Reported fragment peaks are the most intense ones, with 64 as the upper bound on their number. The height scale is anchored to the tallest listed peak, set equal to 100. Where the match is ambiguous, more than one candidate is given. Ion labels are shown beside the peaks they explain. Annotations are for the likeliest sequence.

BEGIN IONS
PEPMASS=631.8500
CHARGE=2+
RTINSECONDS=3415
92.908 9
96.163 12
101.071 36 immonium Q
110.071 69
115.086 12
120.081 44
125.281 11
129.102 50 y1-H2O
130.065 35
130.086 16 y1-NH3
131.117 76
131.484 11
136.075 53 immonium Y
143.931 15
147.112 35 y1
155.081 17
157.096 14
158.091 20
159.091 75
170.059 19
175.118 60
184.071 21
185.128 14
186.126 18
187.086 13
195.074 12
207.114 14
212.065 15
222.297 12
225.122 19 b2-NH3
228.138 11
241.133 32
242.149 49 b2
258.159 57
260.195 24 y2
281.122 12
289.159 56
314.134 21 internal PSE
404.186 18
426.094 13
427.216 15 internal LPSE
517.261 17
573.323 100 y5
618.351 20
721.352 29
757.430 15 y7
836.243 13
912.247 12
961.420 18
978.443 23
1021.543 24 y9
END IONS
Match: LQTYALPSELK
Assignment confidence: 99%
Chemical formula: C58H95N13O18 | Bond coverage: 5 of 10 | Protein: Negative regulator of genetic competence ClpC/MecB (clpC, A0A0K2GD33) | Location: 401-411 | Taxon: Nitrospira moscoviensis | Measured neutral mass: 1261.685 Da

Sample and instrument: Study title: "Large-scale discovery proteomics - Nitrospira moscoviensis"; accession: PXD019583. Derived from Nitrospira moscoviensis. Experimental condition: run type: fraction series; strain: M-1; genome: NZ_CP011801.1; material: cells; medium: NOB mineral salts medium with nitrite; setting: membrane bioreactor, steady state; extract: soluble protein fraction, high pH reversed-phase fractionated; fraction: high pH fraction 5. Protease for the digest: trypsin. Analysis was carried out on Q Exactive.